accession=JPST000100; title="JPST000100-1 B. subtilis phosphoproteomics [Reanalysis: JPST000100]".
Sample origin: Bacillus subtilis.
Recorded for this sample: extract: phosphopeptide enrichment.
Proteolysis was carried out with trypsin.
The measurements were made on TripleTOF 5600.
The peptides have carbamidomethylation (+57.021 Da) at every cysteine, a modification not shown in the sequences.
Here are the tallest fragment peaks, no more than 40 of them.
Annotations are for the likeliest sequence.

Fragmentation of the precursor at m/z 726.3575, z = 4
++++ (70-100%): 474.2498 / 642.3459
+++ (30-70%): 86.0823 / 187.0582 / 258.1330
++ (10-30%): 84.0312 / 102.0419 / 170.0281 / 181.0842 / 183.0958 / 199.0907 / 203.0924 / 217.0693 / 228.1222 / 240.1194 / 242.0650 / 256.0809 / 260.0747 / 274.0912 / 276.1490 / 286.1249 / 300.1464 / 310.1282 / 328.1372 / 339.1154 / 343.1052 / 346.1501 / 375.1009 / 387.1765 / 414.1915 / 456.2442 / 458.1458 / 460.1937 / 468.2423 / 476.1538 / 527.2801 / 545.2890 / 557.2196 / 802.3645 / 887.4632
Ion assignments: 474.2498 y4 | 545.2890 y5 | 642.3459 y6 | 887.4632 y9 | 476.1538 b5 | 802.3645 b8 | 456.2442 y4-H2O | 527.2801 y5-H2O | 458.1458 b5-H2O | 557.2196 b6-H2O
Ranking:
* DSGDTVQVGEIIGTISEGAGESSAPAPTEK | uncertain
Measured neutral mass: 2901.401 Da